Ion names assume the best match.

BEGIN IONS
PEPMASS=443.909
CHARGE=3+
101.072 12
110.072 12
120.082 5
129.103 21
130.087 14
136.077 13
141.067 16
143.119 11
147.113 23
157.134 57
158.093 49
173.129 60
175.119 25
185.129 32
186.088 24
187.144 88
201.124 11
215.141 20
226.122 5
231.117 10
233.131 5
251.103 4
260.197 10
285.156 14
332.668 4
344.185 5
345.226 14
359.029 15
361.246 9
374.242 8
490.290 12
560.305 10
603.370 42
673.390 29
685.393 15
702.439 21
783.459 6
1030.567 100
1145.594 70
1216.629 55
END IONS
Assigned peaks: y1 (175.12); y3 (345.23); y9 (1030.57); y10 (1145.59); y11 (1216.63); b2 (185.13); y1-NH3 (158.09); a2 (157.13)
Candidate: LADLRETGEGLR - 90%
Calculated monoisotopic mass: 1328.7048 Da | Cleavages seen: 5 of 11 | Residues the ladder does not order: L4-E9, G10-L11

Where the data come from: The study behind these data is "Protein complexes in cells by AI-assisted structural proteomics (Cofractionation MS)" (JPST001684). Derived from Bacillus subtilis subsp. subtilis str. 168. Digestion: trypsin. These spectra were measured on Q Exactive.